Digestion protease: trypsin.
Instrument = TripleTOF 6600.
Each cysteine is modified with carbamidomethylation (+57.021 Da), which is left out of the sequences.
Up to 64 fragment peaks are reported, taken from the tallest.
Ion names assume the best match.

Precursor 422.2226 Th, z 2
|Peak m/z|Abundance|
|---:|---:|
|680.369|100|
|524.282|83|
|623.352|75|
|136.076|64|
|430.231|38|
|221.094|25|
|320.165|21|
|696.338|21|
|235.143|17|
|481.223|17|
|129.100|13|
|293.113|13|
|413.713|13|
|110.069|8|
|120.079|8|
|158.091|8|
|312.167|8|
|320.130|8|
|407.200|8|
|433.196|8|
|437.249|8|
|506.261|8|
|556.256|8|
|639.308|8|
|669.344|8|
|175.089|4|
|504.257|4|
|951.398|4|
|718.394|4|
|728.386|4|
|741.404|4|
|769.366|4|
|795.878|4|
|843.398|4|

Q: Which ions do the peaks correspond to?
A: y3 +YVR at 437.25, y4 +S at 524.28, y5 +V at 623.35, y6 +G at 680.37, b2 +YG at 221.09, b3 +V at 320.17, b4 +S at 407.20, y1-NH3 at 158.09, precursor-NH3++ at 413.71, imm. Y at 136.08

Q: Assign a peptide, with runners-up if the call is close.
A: {"YGVSYVR": 0.95}

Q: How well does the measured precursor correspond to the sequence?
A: A theoretical m/z of 422.2216 puts the error at +2.4 ppm.

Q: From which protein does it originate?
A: Probable beta-D-xylosidase 7 (LOC101497926, A0A1S2Z2G9), residues 188 to 194.

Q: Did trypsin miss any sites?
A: Missed sites: 0.

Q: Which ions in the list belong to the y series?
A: y3, y4, y5 and y6.